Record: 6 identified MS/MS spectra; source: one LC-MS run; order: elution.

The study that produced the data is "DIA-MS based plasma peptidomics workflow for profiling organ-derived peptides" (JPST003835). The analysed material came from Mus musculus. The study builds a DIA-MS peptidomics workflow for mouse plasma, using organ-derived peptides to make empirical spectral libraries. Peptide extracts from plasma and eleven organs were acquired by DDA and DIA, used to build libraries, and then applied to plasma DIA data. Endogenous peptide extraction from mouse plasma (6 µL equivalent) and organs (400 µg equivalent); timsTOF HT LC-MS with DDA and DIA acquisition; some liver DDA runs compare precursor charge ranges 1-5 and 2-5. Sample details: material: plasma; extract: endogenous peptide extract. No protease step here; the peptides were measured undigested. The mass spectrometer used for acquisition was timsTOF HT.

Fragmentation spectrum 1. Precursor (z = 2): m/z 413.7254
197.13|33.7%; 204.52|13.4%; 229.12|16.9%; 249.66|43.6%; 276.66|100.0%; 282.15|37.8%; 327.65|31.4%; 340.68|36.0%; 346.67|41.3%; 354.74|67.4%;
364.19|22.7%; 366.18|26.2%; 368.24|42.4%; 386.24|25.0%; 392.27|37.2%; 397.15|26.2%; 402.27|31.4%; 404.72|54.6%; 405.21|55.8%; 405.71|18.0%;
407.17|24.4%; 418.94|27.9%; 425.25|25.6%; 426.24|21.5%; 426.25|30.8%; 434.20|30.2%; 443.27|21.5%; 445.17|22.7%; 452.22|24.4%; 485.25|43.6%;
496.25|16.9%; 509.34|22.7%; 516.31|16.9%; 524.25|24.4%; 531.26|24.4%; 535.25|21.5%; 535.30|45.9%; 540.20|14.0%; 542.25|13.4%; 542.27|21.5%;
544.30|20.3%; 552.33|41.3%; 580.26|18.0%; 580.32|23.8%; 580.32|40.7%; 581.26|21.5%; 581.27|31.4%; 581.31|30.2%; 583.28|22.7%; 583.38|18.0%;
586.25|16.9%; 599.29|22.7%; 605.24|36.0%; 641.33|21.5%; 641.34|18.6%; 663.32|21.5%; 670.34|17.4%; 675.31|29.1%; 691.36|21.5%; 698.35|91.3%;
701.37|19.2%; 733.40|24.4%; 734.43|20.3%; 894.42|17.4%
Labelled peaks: y2-H2O+ 229.12, b6-NH3++ 282.15, b7-NH3++ 346.67, y3-H2O+ 366.18, b4+ 386.24, p-H2O++ 404.72, p-NH3++ 405.21, b5-H2O+ 425.25, b5-NH3+ 426.24, b5+ 443.27, y5-H2O+ 524.25, y5+ 542.25, a6+ 552.33, b6+ 580.32, y6+ 641.33, b7-H2O+ 691.36, y7+ 698.35
Plausible peptides: {"KGVTGHEV": 0.99}
Elemental formula: C35H59N11O12
Calculated monoisotopic mass: 825.4345 Da
Precursor mass error: +2.2 ppm

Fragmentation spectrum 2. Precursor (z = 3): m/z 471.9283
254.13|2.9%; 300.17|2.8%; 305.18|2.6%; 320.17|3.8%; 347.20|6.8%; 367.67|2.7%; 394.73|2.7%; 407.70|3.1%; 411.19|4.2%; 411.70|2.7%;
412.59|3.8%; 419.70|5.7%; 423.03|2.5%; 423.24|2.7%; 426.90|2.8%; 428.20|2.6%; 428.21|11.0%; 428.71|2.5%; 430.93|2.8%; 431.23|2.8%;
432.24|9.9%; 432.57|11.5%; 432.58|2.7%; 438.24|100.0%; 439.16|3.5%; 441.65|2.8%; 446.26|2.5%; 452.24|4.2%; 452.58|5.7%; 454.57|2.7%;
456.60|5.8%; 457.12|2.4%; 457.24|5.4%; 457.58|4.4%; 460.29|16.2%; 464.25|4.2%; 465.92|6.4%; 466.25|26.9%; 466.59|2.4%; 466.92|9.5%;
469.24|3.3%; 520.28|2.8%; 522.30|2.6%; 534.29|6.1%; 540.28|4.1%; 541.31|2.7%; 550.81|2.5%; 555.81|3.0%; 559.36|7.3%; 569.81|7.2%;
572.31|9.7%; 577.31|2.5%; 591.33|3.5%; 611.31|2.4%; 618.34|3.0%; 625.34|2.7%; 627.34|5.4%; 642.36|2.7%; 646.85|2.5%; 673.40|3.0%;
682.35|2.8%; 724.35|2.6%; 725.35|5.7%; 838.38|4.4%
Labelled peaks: b2-NH3+ 254.13, y3+ 347.20, b7-NH3++ 419.70, b7++ 428.21, y4+ 460.29, p-H2O+++ 465.92, p-NH3+++ 466.25, b8-NH3++ 469.24, b9++ 534.29, y5+ 559.36, b10++ 569.81, y10++ 572.31, b5+ 627.34, y6+ 673.40, b6-NH3+ 724.35, b7-NH3+ 838.38
Plausible peptides: {"NRERANNVLART": 0.99}
Elemental formula: C56H100N24O19
Calculated monoisotopic mass: 1412.7597 Da
Precursor mass error: +2.4 ppm

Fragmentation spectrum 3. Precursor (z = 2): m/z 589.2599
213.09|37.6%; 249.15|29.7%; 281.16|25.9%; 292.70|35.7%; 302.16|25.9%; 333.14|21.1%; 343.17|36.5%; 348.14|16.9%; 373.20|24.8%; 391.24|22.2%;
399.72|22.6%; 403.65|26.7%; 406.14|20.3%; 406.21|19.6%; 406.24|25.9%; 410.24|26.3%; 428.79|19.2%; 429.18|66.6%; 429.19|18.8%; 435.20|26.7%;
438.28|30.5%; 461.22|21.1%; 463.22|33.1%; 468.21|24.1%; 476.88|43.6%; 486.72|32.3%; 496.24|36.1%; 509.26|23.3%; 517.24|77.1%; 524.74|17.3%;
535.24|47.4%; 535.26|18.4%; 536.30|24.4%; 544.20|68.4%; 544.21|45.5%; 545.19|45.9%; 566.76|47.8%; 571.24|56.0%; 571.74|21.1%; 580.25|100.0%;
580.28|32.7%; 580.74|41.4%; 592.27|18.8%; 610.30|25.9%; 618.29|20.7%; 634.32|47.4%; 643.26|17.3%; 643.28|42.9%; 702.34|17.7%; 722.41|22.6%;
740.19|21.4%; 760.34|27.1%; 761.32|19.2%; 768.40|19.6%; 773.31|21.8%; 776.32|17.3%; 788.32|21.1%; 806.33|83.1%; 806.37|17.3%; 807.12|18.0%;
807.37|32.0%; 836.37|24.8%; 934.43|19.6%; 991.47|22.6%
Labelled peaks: y2+ 213.09, y4+ 429.18, b5-H2O+ 517.24, y10++ 524.74, b5+ 535.24, y5+ 544.20, p-H2O++ 580.25, p-NH3++ 580.74, b6+ 634.32, y6+ 643.26, y7-H2O+ 788.32, y7+ 806.33, b8+ 836.37, y8+ 934.43
Plausible peptides: {"(ac)-SGGKYVDSEGH": 0.99}
Elemental formula: C49H72N14O20
Calculated monoisotopic mass: 1176.5047 Da
Precursor mass error: +0.4 ppm

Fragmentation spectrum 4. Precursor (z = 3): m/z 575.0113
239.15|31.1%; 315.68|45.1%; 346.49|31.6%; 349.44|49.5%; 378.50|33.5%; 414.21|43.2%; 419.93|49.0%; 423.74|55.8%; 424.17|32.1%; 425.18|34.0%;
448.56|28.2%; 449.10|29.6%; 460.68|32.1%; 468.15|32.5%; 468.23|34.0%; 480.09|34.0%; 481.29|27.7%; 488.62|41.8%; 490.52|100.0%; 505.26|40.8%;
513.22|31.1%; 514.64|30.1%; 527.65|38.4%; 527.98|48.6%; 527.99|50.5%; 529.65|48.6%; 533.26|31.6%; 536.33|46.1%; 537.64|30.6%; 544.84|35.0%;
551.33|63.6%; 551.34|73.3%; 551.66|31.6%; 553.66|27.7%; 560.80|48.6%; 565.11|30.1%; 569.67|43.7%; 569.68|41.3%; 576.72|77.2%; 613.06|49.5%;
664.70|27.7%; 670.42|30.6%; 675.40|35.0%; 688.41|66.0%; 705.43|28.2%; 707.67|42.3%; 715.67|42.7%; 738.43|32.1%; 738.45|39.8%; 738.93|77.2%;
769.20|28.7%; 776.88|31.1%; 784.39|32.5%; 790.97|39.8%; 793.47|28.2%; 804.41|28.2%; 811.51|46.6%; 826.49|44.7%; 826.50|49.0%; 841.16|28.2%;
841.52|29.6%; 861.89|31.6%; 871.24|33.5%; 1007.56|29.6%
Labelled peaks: y13+++ 527.65, y13+++ isotope 527.99, y9-NH3++ 536.33, y9++ 544.84, y14+++ 551.33, b13++ 738.43, y13++ 790.97, b14-H2O++ 793.47, y14++ 826.49
Plausible peptides: {"AAIEHIKQKEILTKT": 0.90}
Elemental formula: C77H135N21O23
Calculated monoisotopic mass: 1722.0040 Da
Precursor mass error: +4.7 ppm

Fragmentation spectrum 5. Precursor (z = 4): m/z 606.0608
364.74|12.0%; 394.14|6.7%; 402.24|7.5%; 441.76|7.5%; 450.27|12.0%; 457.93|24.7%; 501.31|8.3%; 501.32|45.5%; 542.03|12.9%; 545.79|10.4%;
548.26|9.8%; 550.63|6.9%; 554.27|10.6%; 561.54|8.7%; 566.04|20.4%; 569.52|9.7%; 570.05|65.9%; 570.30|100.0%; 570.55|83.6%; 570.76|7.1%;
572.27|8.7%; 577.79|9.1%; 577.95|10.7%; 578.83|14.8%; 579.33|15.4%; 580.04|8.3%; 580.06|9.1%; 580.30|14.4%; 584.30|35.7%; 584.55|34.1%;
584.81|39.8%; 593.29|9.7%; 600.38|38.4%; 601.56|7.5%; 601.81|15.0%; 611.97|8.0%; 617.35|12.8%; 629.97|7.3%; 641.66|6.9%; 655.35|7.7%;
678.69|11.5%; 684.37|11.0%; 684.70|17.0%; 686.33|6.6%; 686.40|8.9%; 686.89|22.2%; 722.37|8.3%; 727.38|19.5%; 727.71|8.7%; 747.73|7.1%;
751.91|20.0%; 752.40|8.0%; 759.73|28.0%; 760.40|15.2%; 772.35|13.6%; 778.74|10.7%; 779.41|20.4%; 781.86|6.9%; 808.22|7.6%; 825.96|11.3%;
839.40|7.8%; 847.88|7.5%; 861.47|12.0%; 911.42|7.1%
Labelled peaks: y6++ 364.74, y3+ 402.24, y8-NH3++ 441.76, y8++ 450.27, y12+++ 457.93, y4+ 501.32, y14+++ 550.63, y20++++ 570.05, y20++++ isotope 570.30, y20++++ 2nd isotope 570.55, y10++ 578.83, y10++ isotope 579.33, y21++++ 584.30, y21++++ isotope 584.55, y21++++ 2nd isotope 584.81, y5+ 600.38, p-H2O++++ 601.56, p-NH3++++ 601.81, y17+++ 655.35, y18+++ 684.37, y18+++ isotope 684.70, y12++ 686.40, y19+++ 727.38, y13++ 751.91, y20+++ 759.73, b8+ 772.35, y21+++ 778.74, b17++ 911.42
Plausible peptides: {"SGPESDKAFMSKQEGNKVVNRL": 0.99}
Elemental formula: C102H169N31O35S
Calculated monoisotopic mass: 2420.2118 Da
Precursor mass error: +0.9 ppm

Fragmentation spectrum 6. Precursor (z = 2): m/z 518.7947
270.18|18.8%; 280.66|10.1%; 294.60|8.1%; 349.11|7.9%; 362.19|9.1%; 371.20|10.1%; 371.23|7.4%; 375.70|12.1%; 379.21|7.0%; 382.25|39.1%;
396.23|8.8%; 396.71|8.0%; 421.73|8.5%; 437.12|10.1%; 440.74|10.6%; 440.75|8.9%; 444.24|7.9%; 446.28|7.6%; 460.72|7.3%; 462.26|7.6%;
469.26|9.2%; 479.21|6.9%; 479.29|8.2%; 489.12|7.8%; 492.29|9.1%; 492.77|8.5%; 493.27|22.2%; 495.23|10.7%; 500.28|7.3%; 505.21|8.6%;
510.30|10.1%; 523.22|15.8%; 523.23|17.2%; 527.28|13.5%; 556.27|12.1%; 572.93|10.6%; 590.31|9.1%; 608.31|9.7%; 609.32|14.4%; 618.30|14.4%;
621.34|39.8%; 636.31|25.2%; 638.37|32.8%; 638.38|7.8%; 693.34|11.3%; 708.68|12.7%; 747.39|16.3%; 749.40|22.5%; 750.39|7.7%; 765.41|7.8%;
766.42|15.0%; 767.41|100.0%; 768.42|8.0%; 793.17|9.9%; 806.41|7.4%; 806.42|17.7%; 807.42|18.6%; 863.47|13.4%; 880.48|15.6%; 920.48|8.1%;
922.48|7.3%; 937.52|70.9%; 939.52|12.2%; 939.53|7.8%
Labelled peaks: b3+ 270.18, int QHL 379.21, y3+ 382.25, b7++ 396.71, y7++ 440.74, b8-H2O++ 444.24, y8++ 469.26, y4-H2O+ 492.29, y4-NH3+ 493.27, y4+ 510.30, int EQQH 523.22, b5+ 527.28, y5-NH3+ 621.34, y5+ 638.37, y6-H2O+ 749.40, y6-NH3+ 750.39, y6+ 767.41, y7-NH3+ 863.47, y7+ 880.48, y8-NH3+ 920.48, y8+ 937.52
Plausible peptides: {"VGLEQQHLL": 0.99}
Elemental formula: C46H77N13O14
Calculated monoisotopic mass: 1035.5713 Da
Precursor mass error: +3.4 ppm